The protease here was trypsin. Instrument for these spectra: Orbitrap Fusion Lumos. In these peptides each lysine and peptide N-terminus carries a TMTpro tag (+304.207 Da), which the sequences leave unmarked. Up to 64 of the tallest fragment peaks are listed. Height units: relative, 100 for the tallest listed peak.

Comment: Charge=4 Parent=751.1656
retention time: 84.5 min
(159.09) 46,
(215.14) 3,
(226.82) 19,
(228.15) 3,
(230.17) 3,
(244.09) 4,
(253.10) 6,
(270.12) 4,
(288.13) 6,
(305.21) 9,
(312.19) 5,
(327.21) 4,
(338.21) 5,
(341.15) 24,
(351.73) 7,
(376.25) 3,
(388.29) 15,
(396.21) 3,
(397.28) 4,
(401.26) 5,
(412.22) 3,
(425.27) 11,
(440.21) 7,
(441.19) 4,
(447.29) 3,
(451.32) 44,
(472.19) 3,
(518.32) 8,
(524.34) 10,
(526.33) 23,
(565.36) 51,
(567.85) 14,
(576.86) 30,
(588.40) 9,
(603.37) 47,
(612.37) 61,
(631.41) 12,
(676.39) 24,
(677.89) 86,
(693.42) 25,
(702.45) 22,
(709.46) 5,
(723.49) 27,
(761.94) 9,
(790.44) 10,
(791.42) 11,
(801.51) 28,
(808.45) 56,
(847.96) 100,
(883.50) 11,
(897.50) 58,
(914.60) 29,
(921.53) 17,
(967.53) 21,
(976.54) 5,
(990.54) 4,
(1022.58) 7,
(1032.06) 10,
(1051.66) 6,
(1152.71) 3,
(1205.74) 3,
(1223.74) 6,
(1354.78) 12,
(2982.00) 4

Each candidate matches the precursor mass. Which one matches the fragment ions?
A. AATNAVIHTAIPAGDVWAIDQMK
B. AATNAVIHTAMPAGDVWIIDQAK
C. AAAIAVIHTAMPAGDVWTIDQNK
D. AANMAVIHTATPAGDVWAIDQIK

Answer: C
Matches (b and y ions) = 3 for A, 3 for B, 26 for C and 3 for D.

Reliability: 99%
Fragment assignments: 159.09: W immonium | 215.14: internal-TI | 244.09: internal-DQ | 270.12: internal-WT-H2O | 288.13: internal-WT | 305.21: tag ion | 341.15: internal-PAGD | 376.25: b_1 | 396.21: y_4-NH3++ | 397.28: internal-IAVI | 440.21: internal-PAGDV | 441.19: internal-HTAM | 447.29: b_2 | 451.32: y_1 | 518.32: b_3 | 526.33: b_8++ | 565.36: y_2 | 567.85: b_9-H2O++ | 576.86: b_9++ | 603.37: b_10-H2O++ | 612.37: b_10++ | 631.41: b_4 | 676.39: y_3-NH3 | 677.89: b_11++ | 693.42: y_3 | 702.45: b_5 | 761.94: b_13++ | 790.44: b_14++ | 791.42: y_4-NH3 | 801.51: b_6 | 808.45: y_4 | 847.96: b_15++ | 897.50: b_16++ | 914.60: b_7 | 921.53: y_5 | 990.54: b_17++ | 1022.58: y_6 | 1032.06: b_18-H2O++ | 1051.66: b_8 | 1152.71: b_9 | 1205.74: b_10-H2O | 1223.74: b_10 | 1354.78: b_11